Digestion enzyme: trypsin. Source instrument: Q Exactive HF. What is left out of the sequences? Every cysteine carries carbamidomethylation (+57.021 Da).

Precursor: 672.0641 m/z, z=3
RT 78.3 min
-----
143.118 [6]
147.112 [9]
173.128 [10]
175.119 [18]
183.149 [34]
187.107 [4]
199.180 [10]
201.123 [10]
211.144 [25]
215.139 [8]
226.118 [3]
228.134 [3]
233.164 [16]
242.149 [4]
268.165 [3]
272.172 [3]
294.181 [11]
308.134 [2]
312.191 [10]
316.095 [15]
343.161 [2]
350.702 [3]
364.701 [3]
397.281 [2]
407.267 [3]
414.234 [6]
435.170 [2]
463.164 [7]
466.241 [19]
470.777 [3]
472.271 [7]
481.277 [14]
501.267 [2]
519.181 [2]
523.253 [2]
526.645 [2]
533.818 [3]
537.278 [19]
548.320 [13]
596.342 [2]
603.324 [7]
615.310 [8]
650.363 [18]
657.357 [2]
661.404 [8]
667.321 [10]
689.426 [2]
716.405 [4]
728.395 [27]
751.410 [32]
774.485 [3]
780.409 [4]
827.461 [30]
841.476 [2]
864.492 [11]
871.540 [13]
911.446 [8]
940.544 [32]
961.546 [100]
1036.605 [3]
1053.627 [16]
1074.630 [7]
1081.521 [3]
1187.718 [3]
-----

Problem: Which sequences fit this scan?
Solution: GLDKSNLVLIPLTLAGYAR 99%

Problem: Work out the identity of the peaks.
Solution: y1 175.119, y4 466.241, y5 537.278, y6 650.363, y7 751.410, y8 864.492, y9 961.546, y9(2+) 481.277, y10 1074.630, y11 1187.718, b4 414.234, b5 501.267, b6 615.310, b7 728.395, b7(2+) 364.701, b8 827.461, b9 940.544, b9(2+) 470.777, b10 1053.627, y9-H2O(2+) 472.271, b10-NH3 1036.605, a2 143.118, internal IP-CO 183.149, internal IP 211.144, internal LT 215.139, internal NL 228.134, internal LAG 242.149, internal PLT-H2O 294.181, internal PLT 312.191

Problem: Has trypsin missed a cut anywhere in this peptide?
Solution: 1 missed: after K4.

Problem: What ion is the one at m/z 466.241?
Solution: m/z 466.241, ion y4, the last 4 residues (GYAR), charge 1+.

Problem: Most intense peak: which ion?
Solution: The ion y9 accounts for m/z 961.546: the last 9 residues (PLTLAGYAR), charge 1+.

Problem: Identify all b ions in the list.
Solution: b4, b5, b6, b7, b8, b9 and b10.